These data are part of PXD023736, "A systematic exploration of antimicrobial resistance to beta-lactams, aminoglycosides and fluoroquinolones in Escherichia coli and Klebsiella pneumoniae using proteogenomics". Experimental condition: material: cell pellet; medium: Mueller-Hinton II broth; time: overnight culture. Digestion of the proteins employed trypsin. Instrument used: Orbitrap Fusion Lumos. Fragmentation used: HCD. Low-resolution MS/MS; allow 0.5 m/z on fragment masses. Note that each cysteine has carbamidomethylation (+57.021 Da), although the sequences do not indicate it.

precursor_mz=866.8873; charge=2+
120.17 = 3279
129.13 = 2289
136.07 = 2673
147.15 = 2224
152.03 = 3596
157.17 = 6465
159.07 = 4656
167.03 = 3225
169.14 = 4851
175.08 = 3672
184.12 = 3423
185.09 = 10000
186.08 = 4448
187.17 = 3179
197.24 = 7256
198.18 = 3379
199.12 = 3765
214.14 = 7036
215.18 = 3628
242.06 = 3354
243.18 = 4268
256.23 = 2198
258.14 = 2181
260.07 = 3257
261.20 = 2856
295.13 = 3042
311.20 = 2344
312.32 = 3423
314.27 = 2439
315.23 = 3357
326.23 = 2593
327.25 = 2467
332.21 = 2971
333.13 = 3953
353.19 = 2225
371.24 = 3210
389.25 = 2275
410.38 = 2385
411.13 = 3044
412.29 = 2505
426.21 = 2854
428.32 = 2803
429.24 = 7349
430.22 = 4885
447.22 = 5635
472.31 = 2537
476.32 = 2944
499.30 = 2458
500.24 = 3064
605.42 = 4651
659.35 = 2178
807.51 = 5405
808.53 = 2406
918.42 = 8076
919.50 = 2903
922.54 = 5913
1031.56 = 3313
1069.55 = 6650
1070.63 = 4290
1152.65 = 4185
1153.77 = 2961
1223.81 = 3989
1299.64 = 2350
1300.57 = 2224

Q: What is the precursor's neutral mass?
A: 1731.760 Da, the result of (m/z minus 1.00728) times 2.

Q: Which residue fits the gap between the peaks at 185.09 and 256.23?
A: Measured gap 71.14 versus residue mass 71.04: a match to alanine (A).

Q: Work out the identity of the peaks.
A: 175.08 (y(1)) | 476.32 (y(4)) | 605.42 (y(5)) | 807.51 (y(7)) | 922.54 (y(8)) | 1069.55 (y(9)) | 185.09 (b(2)) | 256.23 (b(3)) | 353.19 (b(4)-NH3) | 499.30 (b(5)-H2O) | 157.17 (a(2) or y(1)-H2O) | 120.17 (imm. F) | 808.53 (y(7) iso1) | 1070.63 (y(9) iso1)

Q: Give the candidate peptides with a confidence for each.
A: ALANFM(ox)FDSDEAMVR - secure

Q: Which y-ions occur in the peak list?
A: y1, y4, y5, y7, y8 and y9.

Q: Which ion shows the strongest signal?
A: The identity of the m/z 185.09 peak is b(2): the first 2 residues (AL), charge 1+.

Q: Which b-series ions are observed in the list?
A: b2 and b3.